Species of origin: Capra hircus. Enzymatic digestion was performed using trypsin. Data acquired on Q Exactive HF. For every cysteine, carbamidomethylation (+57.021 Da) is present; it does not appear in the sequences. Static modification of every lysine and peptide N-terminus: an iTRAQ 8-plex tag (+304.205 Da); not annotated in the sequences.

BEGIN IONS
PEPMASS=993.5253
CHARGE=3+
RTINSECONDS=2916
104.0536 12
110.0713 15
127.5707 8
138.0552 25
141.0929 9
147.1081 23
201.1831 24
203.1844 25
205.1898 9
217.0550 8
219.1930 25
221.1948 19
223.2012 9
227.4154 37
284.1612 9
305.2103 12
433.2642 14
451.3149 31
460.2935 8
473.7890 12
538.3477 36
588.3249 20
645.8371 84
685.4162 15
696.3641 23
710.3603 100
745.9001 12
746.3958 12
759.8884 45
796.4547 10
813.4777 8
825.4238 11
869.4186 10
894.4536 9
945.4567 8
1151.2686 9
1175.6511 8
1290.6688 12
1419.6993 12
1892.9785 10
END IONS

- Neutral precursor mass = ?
  Neutral mass = 3 × (m/z − 1.00728) = 2977.554 Da.

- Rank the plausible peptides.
  QRFPLGGDDEVMSSTLQQFSK
Assignment confidence: 90%

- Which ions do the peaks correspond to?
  {"M immonium": 104.05, "intact tag": 305.21, "b1": 433.26, "y1": 451.31, "b5²⁺": 473.79, "y2": 538.35, "b8²⁺": 588.32, "b9²⁺": 645.84, "y3": 685.42, "b10²⁺": 710.36, "b11²⁺": 759.89, "y4-NH3": 796.45, "y4": 813.48, "b12²⁺": 825.42, "b8": 1175.65, "b9": 1290.67, "b10": 1419.70}

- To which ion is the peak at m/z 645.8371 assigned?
  The peak at m/z 645.8371 belongs to b9²⁺, i.e. the first 9 residues (QRFPLGGDD), charge 2+.

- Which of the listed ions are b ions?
  b1, b5, b8, b9, b10, b11 and b12.

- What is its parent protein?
  DCC-interacting protein 13-alpha (A0A8C2SJL9), residues 136 to 156; number of other genes with the same peptide: 1.

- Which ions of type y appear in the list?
  y1, y2, y3 and y4.